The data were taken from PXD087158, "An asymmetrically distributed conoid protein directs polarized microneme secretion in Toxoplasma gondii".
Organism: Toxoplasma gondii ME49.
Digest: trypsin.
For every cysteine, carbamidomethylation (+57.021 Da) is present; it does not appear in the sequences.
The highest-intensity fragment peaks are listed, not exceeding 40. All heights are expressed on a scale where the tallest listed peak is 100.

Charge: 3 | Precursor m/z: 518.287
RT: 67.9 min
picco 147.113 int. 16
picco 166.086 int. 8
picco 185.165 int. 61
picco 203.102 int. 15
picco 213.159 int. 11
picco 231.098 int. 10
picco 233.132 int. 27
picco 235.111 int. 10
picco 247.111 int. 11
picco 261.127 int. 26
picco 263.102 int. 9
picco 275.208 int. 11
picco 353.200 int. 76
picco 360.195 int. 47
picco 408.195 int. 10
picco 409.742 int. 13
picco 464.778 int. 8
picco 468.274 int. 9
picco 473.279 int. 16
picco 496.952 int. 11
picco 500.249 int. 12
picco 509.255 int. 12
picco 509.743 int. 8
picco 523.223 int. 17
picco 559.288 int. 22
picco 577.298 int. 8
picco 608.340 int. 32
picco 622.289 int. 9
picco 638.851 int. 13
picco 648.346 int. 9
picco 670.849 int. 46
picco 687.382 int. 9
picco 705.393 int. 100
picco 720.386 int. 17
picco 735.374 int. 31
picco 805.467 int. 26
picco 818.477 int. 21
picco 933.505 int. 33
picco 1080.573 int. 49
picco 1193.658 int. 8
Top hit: IVM[+15.9949]LFDLPGFEKK
Confidence in the match: 99%
PTMs: oxidation on M3 | Molecular formula: C74H117N15O19S | Share of listed intensity explained: 84% | Bonds covered: 10 of 12 | From protein: Heat shock protein HSP21 (HSP21, A0A125YS40) | Position in protein: 96-108 | Organism: Toxoplasma gondii | Neutral mass: 1551.839 Da
Matched peaks:
picco 147.113 int. 16 (y1)
picco 166.086 int. 8 (?)
picco 185.165 int. 61 (a2)
picco 203.102 int. 15 (?)
picco 213.159 int. 11 (b2)
picco 231.098 int. 10 (?)
picco 233.132 int. 27 (int M[+15.9949]L-CO)
picco 235.111 int. 10 (?)
picco 247.111 int. 11 (int VM[+15.9949])
picco 261.127 int. 26 (int M[+15.9949]L)
picco 263.102 int. 9 (int FD)
picco 275.208 int. 11 (y2)
picco 353.200 int. 76 (y6++)
picco 360.195 int. 47 (b3)
picco 408.195 int. 10 (int M[+15.9949]LF)
picco 409.742 int. 13 (y7++)
picco 464.778 int. 8 (?)
picco 468.274 int. 9 (?)
picco 473.279 int. 16 (b4)
picco 496.952 int. 11 (prec-CH4SO+++)
picco 500.249 int. 12 (?)
picco 509.255 int. 12 (?)
picco 509.743 int. 8 (?)
picco 523.223 int. 17 (int M[+15.9949]LFD)
picco 559.288 int. 22 (int PGFEK)
picco 577.298 int. 8 (?)
picco 608.340 int. 32 (y5)
picco 622.289 int. 9 (?)
picco 638.851 int. 13 (y11-CH4SO++)
picco 648.346 int. 9 (?)
picco 670.849 int. 46 (y11++)
picco 687.382 int. 9 (y6-H2O)
picco 705.393 int. 100 (y6)
picco 720.386 int. 17 (y12++)
picco 735.374 int. 31 (b6)
picco 805.467 int. 26 (?)
picco 818.477 int. 21 (y7)
picco 933.505 int. 33 (y8)
picco 1080.573 int. 49 (y9)
picco 1193.658 int. 8 (y10)